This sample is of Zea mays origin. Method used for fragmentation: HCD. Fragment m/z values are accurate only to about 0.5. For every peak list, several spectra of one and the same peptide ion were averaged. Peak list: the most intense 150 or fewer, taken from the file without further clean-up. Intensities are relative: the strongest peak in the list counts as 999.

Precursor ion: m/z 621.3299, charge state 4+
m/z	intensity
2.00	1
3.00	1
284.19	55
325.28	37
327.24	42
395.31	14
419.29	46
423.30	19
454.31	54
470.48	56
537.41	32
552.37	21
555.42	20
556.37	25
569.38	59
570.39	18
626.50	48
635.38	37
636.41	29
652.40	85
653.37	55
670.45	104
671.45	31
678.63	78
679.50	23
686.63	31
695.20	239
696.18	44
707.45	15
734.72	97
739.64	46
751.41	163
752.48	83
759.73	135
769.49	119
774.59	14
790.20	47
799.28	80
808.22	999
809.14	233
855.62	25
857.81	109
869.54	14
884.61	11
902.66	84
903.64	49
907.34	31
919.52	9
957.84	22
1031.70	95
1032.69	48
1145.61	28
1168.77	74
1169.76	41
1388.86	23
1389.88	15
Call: DPLNETVVPEGYHEYLRPLIK [0.99]
Mods: none; Molecular formula: C114H176N28O34; Theoretical neutral mass: 2481.2904 Da
Peak assignments: 470.48 [y4]; 552.37 [b5-NH3]; 569.38 [b5]; 570.39 [b5 isotope]; 626.50 [y5]; 652.40 [b6-H2O]; 670.45 [b6]; 671.45 [b6 isotope]; 695.20 [y11 2+]; 739.64 [y6]; 751.41 [b7-H2O]; 759.73 [y12 2+]; 769.49 [b7]; 790.20 [y20 3+]; 808.22 [y13 2+]; 857.81 [y14 2+]; 902.66 [y7]; 903.64 [y7 isotope]; 907.34 [y15 2+]; 957.84 [y16 2+]; 1031.70 [y8]; 1032.69 [y8 isotope]; 1388.86 [y11]; 1389.88 [y11 isotope]